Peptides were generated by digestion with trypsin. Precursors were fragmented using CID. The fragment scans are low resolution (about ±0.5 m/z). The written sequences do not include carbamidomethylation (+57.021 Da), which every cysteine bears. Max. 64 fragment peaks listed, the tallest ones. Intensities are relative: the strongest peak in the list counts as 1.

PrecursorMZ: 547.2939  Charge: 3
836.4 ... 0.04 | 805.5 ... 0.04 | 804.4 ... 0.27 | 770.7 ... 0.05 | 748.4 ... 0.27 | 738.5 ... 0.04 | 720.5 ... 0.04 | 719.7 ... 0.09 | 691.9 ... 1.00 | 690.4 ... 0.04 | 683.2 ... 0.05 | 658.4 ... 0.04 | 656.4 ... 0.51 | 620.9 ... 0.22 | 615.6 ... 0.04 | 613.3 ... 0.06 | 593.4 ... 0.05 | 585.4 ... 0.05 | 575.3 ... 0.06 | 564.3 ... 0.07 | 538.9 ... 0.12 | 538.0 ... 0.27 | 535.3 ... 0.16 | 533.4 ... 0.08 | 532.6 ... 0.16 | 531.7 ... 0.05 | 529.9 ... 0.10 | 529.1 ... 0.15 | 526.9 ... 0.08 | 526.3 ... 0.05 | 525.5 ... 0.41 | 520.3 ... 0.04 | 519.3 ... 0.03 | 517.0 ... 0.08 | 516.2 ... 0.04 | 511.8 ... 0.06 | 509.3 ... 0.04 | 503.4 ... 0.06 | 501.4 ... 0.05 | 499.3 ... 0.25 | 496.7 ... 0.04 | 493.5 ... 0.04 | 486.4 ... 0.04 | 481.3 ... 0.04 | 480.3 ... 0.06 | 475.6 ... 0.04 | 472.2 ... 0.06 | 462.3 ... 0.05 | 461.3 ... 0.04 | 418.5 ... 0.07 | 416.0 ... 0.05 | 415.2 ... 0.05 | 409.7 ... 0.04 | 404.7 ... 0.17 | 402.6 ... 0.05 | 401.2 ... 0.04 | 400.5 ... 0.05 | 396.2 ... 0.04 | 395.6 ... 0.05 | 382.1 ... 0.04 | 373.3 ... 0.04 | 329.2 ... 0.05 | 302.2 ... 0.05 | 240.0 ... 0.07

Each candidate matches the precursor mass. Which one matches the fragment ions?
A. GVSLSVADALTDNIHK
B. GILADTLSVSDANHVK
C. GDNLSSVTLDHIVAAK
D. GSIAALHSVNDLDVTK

It's D: GSIAALHSVNDLDVTK. The matched b and y ions number 0 for A, 4 for B, 4 for C and 16 for D.

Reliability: 99%
Explained peaks: y4 (462.3), y14 3+ (499.3), b11 2+ (533.4), y5 (575.3), y11 2+ (620.9), y12 2+ (656.4), y6 (690.4), y13 2+ (691.9), y14 2+ (748.4), y7 (804.4), y7 iso1 (805.5), b9 (836.4)